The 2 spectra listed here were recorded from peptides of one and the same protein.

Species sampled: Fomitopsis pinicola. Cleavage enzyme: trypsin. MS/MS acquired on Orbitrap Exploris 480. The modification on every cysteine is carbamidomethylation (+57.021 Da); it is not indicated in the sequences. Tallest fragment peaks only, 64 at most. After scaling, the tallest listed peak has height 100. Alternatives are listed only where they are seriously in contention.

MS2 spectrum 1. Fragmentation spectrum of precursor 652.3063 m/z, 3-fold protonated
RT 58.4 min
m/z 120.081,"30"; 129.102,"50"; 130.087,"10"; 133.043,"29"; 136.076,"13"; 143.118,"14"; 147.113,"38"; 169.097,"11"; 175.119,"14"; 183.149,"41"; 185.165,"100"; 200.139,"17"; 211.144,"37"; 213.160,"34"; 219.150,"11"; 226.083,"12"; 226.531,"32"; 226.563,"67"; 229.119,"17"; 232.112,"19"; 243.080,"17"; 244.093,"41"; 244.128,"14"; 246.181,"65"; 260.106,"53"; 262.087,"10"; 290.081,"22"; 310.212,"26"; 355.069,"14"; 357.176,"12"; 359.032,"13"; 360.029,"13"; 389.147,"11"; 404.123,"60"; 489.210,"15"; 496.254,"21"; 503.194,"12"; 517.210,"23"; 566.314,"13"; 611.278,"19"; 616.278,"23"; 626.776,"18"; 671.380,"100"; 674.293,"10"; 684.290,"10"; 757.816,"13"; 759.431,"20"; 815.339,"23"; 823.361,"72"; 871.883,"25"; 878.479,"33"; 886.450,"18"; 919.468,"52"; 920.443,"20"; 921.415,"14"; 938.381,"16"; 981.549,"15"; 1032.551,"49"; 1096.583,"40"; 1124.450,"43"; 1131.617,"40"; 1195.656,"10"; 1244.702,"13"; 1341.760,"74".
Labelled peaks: y1 +R at 175.119; y4 +AYS at 496.254; y5 +D at 611.278; y7 +PD at 823.361; y8 +D at 938.381; y10 +GE at 1124.450; y11^2 +K at 626.776; y12^2 +D at 684.290; y13^2 +F at 757.816; y14^2 +D at 815.339; y15^2 +I at 871.883; y16^2 +V at 921.415; b2 +LV at 213.160; a2 at 185.165; immonium F at 120.081; immonium Y at 136.076
Peptide candidates:
- LVIDFDKGEDPDDAYSR - 99%

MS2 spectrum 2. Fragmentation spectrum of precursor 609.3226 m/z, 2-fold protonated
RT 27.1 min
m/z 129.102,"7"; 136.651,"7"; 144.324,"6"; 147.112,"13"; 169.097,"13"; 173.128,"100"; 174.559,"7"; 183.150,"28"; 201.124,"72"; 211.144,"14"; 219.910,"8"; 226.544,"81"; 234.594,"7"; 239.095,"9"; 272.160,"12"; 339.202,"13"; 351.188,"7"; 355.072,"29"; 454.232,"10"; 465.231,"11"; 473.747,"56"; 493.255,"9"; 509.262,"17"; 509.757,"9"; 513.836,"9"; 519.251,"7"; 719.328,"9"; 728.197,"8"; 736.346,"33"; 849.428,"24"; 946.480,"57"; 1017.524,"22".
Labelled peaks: y1 +K at 147.112; y5 at 493.255; y7 +QD at 736.346; y8 +L at 849.428; y9 +P at 946.480; y9^2 at 473.747; y10 +A at 1017.524; y10^2 at 509.262; b2 +SI at 201.124; b3 +A at 272.160; y1-H2O at 129.102; y7-NH3 at 719.328; y9-NH3^2 at 465.231; a2 at 173.128; AP internal at 169.097; PL-CO internal at 183.150; PL internal at 211.144; PLQ internal at 339.202; PLQD internal at 454.232
Peptide candidates:
- SIAPLQDTSSAK - 99%

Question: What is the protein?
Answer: Peptidase M1 leukotriene A4 hydrolase/aminopeptidase C-terminal domain-containing protein (FOMPIDRAFT_1163900, S8FMY8, Fomitopsis schrenkii).

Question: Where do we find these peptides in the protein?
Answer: SIAPLQDTSSAK (142-153), LVIDFDKGEDPDDAYSR (377-393).

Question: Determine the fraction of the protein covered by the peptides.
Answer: The peptides cover 29 of the 640 residues, i.e. 5%.